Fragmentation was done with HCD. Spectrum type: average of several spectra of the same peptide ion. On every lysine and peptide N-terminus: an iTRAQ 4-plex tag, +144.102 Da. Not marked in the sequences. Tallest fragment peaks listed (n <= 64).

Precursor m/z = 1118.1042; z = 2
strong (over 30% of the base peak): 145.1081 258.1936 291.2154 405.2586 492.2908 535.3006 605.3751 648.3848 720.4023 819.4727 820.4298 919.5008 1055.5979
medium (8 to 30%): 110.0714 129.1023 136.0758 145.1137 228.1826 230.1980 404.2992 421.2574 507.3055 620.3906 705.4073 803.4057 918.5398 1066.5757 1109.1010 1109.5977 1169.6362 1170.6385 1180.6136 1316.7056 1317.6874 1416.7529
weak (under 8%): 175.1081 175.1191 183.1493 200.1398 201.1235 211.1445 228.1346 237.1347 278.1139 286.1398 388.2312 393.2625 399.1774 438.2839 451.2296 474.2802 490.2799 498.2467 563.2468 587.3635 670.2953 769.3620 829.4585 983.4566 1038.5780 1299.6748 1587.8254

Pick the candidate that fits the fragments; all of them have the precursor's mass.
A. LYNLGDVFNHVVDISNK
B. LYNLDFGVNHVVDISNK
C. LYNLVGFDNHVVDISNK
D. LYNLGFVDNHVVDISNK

Option A: LYNLGDVFNHVVDISNK. Tally of matched b and y ions: 21 for A, 18 for B, 18 for C and 19 for D.

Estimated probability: 99%
Explained peaks: 110.0714 (imm(H)), 136.0758 (imm(Y)), 145.1081 (tag ion), 200.1398 (internal NL-CO), 201.1235 (internal IS), 228.1346 (internal NL), 230.1980 (a1), 237.1347 (internal HV), 258.1936 (b1), 278.1139 (internal YN), 286.1398 (internal LGD), 291.2154 (y1), 388.2312 (y2-NH3), 393.2625 (a2), 399.1774 (internal FNH), 405.2586 (y2), 421.2574 (b2), 451.2296 (internal HVVD), 474.2802 (y3-H2O), 492.2908 (y3), 498.2467 (internal VFNH), 507.3055 (a3), 535.3006 (b3), 587.3635 (y4-H2O), 605.3751 (y4), 620.3906 (a4), 648.3848 (b4), 705.4073 (b5), 720.4023 (y5), 803.4057 (b6-NH3), 819.4727 (y6), 820.4298 (b6), 918.5398 (y7), 919.5008 (b7), 1038.5780 (y8-NH3), 1055.5979 (y8), 1066.5757 (b8), 1109.1010 (precursor-H2O++), 1109.5977 (precursor-NH3++), 1169.6362 (y9), 1170.6385 (y9 isotope), 1180.6136 (b9), 1316.7056 (y10), 1317.6874 (y10 isotope), 1416.7529 (b11), 1587.8254 (y13)